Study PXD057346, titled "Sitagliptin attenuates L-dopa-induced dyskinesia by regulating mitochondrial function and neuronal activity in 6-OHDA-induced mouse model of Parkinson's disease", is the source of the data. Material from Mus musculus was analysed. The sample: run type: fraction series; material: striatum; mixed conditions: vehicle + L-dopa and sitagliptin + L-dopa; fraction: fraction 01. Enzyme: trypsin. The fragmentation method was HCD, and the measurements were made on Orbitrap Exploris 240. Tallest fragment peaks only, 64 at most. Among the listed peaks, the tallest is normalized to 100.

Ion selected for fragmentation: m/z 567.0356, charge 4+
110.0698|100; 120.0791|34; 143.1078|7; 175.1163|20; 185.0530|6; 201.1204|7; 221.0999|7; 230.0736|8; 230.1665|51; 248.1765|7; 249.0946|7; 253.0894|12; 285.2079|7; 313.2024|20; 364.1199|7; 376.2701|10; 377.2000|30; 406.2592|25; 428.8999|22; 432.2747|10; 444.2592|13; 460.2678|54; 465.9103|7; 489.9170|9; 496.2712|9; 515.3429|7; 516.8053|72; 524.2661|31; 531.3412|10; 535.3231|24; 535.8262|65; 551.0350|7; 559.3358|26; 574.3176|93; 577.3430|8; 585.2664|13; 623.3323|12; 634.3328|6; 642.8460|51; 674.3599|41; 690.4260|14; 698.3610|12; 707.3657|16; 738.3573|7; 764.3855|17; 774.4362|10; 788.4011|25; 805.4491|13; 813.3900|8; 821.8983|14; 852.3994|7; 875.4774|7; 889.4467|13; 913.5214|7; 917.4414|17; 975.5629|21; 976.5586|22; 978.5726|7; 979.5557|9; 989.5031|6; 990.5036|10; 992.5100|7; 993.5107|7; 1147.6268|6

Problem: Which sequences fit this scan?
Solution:
#1 (tmt)-M(ox)FVN(deam)NEHDLQVC(cam)K(tmt)R	confident, 98%

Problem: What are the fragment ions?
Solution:
110.07 → imm(H)
120.08 → imm(F)
175.12 → y1
230.07 → int(N(deam)N)
230.17 → cleaved tag
253.09 → int(HD)
377.20 → b1
428.90 → y8+++
460.27 → y5++
496.27 → a2
515.34 → y2-NH3
516.81 → y6++
524.27 → b2
551.04 → parent-CH4SO++++
559.34 → b3-CH4SO
574.32 → y7++
623.33 → b3
634.33 → y8-NH3++
642.85 → y8++
674.36 → b4-CH4SO
698.36 → y9-H2O++
707.37 → y9++
738.36 → b4
764.39 → y10++
774.44 → y4-NH3
788.40 → b5-CH4SO
813.39 → y11-NH3++
821.90 → y11++
852.40 → b5
917.44 → b6-CH4SO
1147.63 → y7

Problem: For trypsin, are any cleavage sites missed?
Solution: The enzyme failed to cut after K13, giving a count of 1.

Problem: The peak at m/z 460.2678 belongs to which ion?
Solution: m/z 460.2678: y5++, the last 5 residues (QVCKR), charge 2+.